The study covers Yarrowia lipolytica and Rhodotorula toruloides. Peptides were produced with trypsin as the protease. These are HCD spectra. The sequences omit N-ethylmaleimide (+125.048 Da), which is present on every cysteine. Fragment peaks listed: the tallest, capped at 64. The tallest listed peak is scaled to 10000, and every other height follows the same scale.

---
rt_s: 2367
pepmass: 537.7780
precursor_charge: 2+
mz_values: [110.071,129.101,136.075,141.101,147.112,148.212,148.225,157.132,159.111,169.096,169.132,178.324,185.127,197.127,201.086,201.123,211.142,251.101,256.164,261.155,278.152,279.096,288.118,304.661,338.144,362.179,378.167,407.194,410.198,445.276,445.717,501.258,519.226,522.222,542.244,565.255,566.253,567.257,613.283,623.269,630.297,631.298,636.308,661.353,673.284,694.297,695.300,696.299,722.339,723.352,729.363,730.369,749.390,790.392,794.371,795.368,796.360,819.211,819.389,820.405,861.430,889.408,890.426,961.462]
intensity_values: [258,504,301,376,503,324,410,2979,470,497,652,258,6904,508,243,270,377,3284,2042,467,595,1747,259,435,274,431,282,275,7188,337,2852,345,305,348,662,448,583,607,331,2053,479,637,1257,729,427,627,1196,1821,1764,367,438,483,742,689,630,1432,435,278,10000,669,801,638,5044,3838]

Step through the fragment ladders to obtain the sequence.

Precursor neutral mass is 1073.541 Da (m/z 537.7780, charge state 2+).

y series read C-terminus first; origin at water plus a proton (19.018):
y1 147.112: +128.094 = K
y2 278.152: +131.040 = M
y3 407.194: +129.042 = E
y4 522.222: +115.028 = D
y5 623.269: +101.047 = T
y6 722.339: +99.070 = V
y7 819.389: +97.050 = P
y8 890.426: +71.037 = A
y9 961.462: +71.036 = A
Gap from the last y ion to MH+: 113.09 = L/I

Take a proton (1.007) as the start and read the b series from the N-terminus:
b2 185.127: +184.120 = a gap that fits A + L/I (order open)
b3 256.164: +71.037 = A

This spectrum was matched to IAAPVTDEMK, which has a computed mass of 1073.543 Da. The mass differences alone cannot distinguish L from I.

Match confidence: confident
Labelled peaks: y7+ (819.389), y7++ (410.198), b2+ (185.127), y8+ (890.426), y9+ (961.462), a2+ (157.132), y8++ (445.717), y5+ (623.269), b3+ (256.164), y6+ (722.339), int(PVTDE) (542.244), int(PV-CO) (169.132), y2+ (278.152), int(PV) (197.127), y1-H2O+ (129.101), y1+ (147.112), int(AP) (169.096), int(PVTDEM) (673.284), int(AP-CO) (141.101), y4+ (522.222), y3+ (407.194), int(VT) (201.123)
Further peaks fit a co-eluting peptide: EHAQAVLAESEALNK/3 at m/z 537.28, with y2+ (261.155), b3+ (338.144), y4+ (445.276), b6+ (636.308), y6+ (661.353), b7+ (749.390), y7+ (790.392), y8+ (861.430)